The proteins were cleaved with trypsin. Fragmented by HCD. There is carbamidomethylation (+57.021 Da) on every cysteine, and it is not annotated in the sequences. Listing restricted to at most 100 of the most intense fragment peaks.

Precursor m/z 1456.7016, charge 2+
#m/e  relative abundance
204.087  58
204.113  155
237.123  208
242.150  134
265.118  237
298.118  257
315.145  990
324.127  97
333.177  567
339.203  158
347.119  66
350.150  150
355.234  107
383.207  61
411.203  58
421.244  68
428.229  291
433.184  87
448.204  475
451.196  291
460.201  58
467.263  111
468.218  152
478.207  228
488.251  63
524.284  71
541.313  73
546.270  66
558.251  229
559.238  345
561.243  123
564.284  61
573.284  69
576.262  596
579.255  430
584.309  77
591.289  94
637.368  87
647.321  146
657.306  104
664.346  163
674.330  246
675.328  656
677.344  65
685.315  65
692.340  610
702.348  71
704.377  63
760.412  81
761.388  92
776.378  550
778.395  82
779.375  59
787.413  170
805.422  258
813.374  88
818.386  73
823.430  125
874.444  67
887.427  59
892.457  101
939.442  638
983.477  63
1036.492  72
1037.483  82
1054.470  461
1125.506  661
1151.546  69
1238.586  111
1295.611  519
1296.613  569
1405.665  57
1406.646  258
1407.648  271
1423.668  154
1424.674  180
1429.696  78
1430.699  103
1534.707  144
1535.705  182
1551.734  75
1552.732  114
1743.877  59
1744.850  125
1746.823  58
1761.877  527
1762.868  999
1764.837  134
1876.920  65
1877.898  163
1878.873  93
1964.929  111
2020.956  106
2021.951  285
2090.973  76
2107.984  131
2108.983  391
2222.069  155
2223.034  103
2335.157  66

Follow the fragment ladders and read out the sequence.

Converting the precursor at m/z 1456.7016 (2+) to neutral mass gives 2911.389 Da.

y series, read from the C-terminus, starting from water plus a proton (19.018):
y 333.177: +314.159 = a gap, perhaps K + W
y 448.204: +115.027 = D
y 576.262: +128.058 = Q
y 675.328: +99.066 = V
y 776.378: +101.050 = T
y 939.442: +163.064 = Y
y 1054.470: +115.028 = D
y 1125.506: +71.036 = A
y 1238.586: +113.080 = L/I
y 1295.611: +57.025 = G
y 1423.668: +128.057 = Q
y 1551.734: +128.066 = Q
y 1761.877: +210.143 = a gap, perhaps L/I + P
y 2020.956: +259.079 = an unread stretch
y 2107.984: +87.028 = S
Last y ion to MH+: 804.41 = an unread stretch

b ions read from the N-terminal end; the starting point is a proton (1.007):
b2 265.118: +264.111 = a gap, perhaps T + Y
b3 451.196: +186.078 = W
b4 579.255: +128.059 = Q
b5 692.340: +113.085 = L/I
b6 805.422: +113.082 = L/I
b7 892.457: +87.035 = S
b 1151.546: +259.089 = a gap, perhaps C(+57.02) + V, or M + Q

These steps get as far as [264.111 Da]WQLLS[259.089 Da][210.143 Da]QQGLADYTVQD[314.159 Da], leaving the gaps open. I and L are not distinguished.

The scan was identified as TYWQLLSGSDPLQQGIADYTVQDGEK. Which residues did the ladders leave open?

264.111 = TY (calculated 264.111)
259.089 = GSD (calculated 259.080)
210.143 = PL (calculated 210.137)
314.159 = GEK (calculated 314.159)
Total: 2911.388 Da calculated, 2911.389 Da from the precursor.

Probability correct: 99%
Peaks accounted for:
333.177  y3
448.204  y4
576.262  y5
675.328  y6
776.378  y7
939.442  y8
1054.470  y9
1125.506  y10
1238.586  y11
1295.611  y12
1423.668  y13
1551.734  y14
1761.877  y16
2020.956  y19
2107.984  y20
265.118  b2
451.196  b3
579.255  b4
692.340  b5
805.422  b6
892.457  b7
1151.546  b10
558.251  y5-H2O
559.238  y5-NH3
1405.665  y13-H2O
1406.646  y13-NH3
1534.707  y14-NH3
1744.850  y16-NH3
2090.973  y20-NH3
433.184  b3-H2O
561.243  b4-H2O
674.330  b5-H2O
787.413  b6-H2O
874.444  b7-H2O
237.123  a2
664.346  a5
242.150  int QL
315.145  int WQ
339.203  int PLQ
347.119  int SGSD
350.150  int YW
355.234  int QLL
428.229  int WQL
467.263  int PLQQ
478.207  int YWQ
524.284  int PLQQG
541.313  int WQLL
591.289  int YWQL
637.368  int PLQQGI
1296.613  y12 isotope
1407.648  y13-NH3 isotope
1424.674  y13 isotope
1535.705  y14-NH3 isotope
1552.732  y14 isotope
1762.868  y16 isotope